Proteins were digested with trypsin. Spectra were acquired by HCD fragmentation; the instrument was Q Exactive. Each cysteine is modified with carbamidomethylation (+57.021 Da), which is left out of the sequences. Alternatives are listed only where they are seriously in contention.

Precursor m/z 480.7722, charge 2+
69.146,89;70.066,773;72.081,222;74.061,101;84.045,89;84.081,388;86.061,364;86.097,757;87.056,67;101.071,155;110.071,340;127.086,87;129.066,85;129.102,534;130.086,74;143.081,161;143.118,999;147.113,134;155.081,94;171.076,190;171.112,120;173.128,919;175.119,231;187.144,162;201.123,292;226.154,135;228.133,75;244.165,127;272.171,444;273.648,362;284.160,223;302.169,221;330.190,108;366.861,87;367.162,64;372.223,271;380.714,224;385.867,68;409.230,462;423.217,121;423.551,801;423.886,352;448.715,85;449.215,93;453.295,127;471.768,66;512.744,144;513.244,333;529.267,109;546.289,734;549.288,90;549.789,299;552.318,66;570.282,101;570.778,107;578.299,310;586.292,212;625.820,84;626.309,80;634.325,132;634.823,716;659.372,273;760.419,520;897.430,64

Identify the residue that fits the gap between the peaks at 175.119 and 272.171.
The observed gap, 97.052, agrees with the residue mass of proline (P), 97.053.

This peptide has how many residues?
It has 8 residues.

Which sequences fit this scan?
SLTIHHPR - 99%

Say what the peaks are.
70.066 = Imm-P; 74.061 = Imm-T; 86.097 = Imm-L/I; 110.071 = Imm-H; 173.128 = a2; 175.119 = y1; 201.123 = b2; 272.171 = y2; 273.648 = y4^2; 284.160 = b3-H2O; 302.169 = b3; 330.190 = y5^2; 380.714 = y6^2; 409.230 = y3; 471.768 = parent-H2O^2; 529.267 = y4-NH3; 546.289 = y4; 552.318 = b5; 659.372 = y5; 760.419 = y6

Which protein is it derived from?
Desmoglein-1 (DSG1, Q02413), residues 908 to 915.

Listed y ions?
y1, y2, y3, y4, y5 and y6.

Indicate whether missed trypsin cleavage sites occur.
None present.